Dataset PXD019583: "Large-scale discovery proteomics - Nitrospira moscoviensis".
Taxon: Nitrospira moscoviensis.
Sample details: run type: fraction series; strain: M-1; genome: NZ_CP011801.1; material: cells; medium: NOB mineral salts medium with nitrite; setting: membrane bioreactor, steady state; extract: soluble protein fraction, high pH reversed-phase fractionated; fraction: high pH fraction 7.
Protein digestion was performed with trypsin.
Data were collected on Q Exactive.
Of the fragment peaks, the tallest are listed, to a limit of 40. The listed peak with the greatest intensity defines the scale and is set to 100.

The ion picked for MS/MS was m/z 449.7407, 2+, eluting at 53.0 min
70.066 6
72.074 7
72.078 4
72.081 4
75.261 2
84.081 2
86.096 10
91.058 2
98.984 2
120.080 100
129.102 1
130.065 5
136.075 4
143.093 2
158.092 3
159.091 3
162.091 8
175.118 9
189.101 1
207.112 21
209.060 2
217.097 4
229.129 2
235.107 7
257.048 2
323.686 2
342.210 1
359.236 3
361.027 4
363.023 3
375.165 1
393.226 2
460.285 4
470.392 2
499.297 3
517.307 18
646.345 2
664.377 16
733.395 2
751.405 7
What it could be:
1. FSFGTLAR (99%)
Elemental formula: C42H63N11O11; Precursor error: -4.5 ppm; Intensity explained: 74%; Protein: Glucose-6-phosphate isomerase (NITMOv2_0275, A0A0K2G769); Residues: 499-506; Organism: Nitrospira moscoviensis; Observed mass: 897.467 Da
Peaks accounted for:
70.066 6 n/a
72.074 7 n/a
72.078 4 n/a
72.081 4 n/a
75.261 2 n/a
84.081 2 n/a
86.096 10 immonium L/I
91.058 2 n/a
98.984 2 n/a
120.080 100 immonium F
129.102 1 n/a
130.065 5 n/a
136.075 4 n/a
143.093 2 n/a
158.092 3 y1-NH3
159.091 3 n/a
162.091 8 n/a
175.118 9 y1
189.101 1 n/a
207.112 21 a2
209.060 2 n/a
217.097 4 b2-H2O
229.129 2 y2-NH3
235.107 7 b2
257.048 2 n/a
323.686 2 y6-H2O(2+)
342.210 1 y3-NH3
359.236 3 y3
361.027 4 n/a
363.023 3 n/a
375.165 1 n/a
393.226 2 n/a
460.285 4 y4
470.392 2 n/a
499.297 3 y5-H2O
517.307 18 y5
646.345 2 n/a
664.377 16 y6
733.395 2 y7-H2O
751.405 7 y7